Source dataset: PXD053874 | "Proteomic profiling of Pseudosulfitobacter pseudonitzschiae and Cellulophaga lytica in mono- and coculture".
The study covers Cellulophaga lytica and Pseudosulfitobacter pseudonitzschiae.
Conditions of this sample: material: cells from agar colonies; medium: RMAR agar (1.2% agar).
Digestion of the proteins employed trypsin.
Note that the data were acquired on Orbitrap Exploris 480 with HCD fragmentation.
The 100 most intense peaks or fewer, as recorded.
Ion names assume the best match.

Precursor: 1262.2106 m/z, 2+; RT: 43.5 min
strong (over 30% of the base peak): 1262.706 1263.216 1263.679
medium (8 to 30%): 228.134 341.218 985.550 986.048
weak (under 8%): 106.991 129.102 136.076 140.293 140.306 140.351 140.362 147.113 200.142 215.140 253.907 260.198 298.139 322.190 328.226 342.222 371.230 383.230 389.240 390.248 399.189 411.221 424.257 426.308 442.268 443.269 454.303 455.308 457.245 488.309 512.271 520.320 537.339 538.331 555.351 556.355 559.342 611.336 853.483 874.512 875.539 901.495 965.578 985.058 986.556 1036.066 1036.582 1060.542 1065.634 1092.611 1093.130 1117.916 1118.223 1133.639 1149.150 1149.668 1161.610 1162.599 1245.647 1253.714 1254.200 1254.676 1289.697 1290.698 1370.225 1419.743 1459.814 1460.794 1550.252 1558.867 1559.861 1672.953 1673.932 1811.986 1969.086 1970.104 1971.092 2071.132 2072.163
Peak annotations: 147.11 y1 +K, 260.20 y2 +I, 389.24 y3 +E, 488.31 y4 +V, 559.34 y5 +A, 1161.61 y11, 1289.70 y12 +K, 1459.81 y14 +GL, 1558.87 y15 +V, 1969.09 y19, 985.06 y19++, 228.13 b2 +IN, 341.22 b3 +L, 454.30 b4 +I, 555.35 b5 +T, 965.58 b9, 129.10 y1-H2O, 371.23 y3-H2O, 537.34 b5-H2O, 200.14 a2, 426.31 a4, 1253.71 precursor-NH3++, 298.14 internal-PAE, 328.23 internal-LIT, 383.23 internal-ITPA, 399.19 internal-TPAE, 442.27 internal-NLIT, 342.22 b3 iso1, 443.27 internal-NLIT iso1, 455.31 b4 iso1, 556.36 b5 iso1, 1559.86 y15 iso1
Proposed sequence: INLITPAEIVGLKGDDTLTAVEIK (confidence 0.90)
Modifications: none; Precursor error: -5.6 ppm; Backbone bonds with an ion: 13 of 23; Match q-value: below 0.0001; Organism: Cellulophaga lytica; Observed mass: 2522.407 Da